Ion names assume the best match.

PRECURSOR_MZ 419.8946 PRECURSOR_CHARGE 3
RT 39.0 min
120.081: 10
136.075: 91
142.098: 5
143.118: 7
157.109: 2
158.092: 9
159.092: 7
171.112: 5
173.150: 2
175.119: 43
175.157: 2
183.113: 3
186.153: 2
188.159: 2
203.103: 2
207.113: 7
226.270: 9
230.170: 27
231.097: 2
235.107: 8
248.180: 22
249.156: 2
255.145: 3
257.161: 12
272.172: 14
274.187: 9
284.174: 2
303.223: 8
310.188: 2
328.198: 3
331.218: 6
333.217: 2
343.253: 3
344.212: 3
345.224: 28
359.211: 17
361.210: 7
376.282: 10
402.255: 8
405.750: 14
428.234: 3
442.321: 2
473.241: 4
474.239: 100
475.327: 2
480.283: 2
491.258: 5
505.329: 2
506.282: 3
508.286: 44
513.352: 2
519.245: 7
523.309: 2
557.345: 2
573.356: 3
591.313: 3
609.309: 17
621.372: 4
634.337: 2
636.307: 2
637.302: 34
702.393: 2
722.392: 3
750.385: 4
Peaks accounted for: y(1) +R 175.119 | y(2) +V 274.187 | y(3) +A 345.224 | y(4) +Y 508.286 | y(5) +L 621.372 | b(1) +[TMT6plex]-E 359.211 | b(2) +D 474.239 | b(3) +Y 637.302 | b(4) +L 750.385 | y(1)-H2O 157.109 | y(1)-NH3 158.092 | y(2)-NH3 257.161 | y(3)-NH3 328.198 | y(4)-NH3 491.258 | a(1) 331.218 | a(3) 609.309 | a(4) 722.392 | internal AV-CO 143.118 | internal AV 171.112 | internal YA-CO 207.113 | internal YA 235.107 | imm Y 136.075 | cleaved tag 230.170
Match: [TMT6plex]-EDYLYAVR (0.99)
Modifications: a TMT 6/10/11-plex tag on the N-terminus
Calculated monoisotopic mass: 1256.6604 Da
Precursor error: +1.3 ppm
Bonds covered: 7 of 7
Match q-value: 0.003
Precursor neutral mass: 1256.662 Da

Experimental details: The analysed material came from Homo sapiens. Experimental condition: strain: SaOS-2; material: osteosarcoma cells; tmt mix: MST4 overexpression and empty vector control, three replicates each. The proteins had been digested by trypsin. Mass spectrometer Orbitrap Fusion, fragmentation HCD.